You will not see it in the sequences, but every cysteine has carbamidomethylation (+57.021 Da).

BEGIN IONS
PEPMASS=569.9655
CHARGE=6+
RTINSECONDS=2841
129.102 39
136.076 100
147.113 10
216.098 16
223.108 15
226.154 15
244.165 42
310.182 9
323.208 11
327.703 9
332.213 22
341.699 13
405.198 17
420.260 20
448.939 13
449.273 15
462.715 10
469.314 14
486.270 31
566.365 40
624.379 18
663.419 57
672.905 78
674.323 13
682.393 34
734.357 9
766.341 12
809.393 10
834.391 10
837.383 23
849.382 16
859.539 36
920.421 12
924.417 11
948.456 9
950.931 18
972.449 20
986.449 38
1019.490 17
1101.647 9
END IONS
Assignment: YSGRTNSASQADYTGRGGAAVPPYKPVPPPKPK
Conf.: 90%
Alternatives: none in contention
Formula: C152H236N44O46 | Calculated mass: 3413.7480 Da | Explained intensity: 84% | Bond coverage: 13 of 32 | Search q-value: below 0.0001 | From protein: Tight junction protein ZO-1-like isoform X1 (LOC113499368, A0A7E5W4N3) | Protein positions: 1199-1231
Fragment assignments: 147.113 -> y1, 244.165 -> y2, 469.314 -> y4, 566.365 -> y5, 663.419 -> y6, 332.213 -> y6^2+, 859.539 -> y8, 624.379 -> y11^2+, 672.905 -> y12^2+, 448.939 -> y12^3+, 766.341 -> b7, 837.383 -> b8, 924.417 -> b9, 462.715 -> b9^2+, 950.931 -> b19^2+, 986.449 -> b20^2+, 129.102 -> y1-H2O, 226.154 -> y2-H2O, 849.382 -> b16-H2O^2+, 223.108 -> a2, 809.393 -> a8, 216.098 -> TN internal, 323.208 -> PPK internal, 420.260 -> PPPK internal, 486.270 -> PPYK internal, 682.393 -> PPYKPV internal, 136.076 -> imm. Y, 449.273 -> y12^3+ 13C

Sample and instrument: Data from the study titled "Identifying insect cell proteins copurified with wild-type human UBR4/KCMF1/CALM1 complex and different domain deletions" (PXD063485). The sample under study is from Trichoplusia ni. Sample details: strain: High Five cells; material: purified recombinant human UBR4/KCMF1/CALM1 complex with copurified insect proteins; extract: HisTrap affinity and size-exclusion purification. For digestion, trypsin was used. Recorded with HCD fragmentation (instrument: Orbitrap Exploris 480).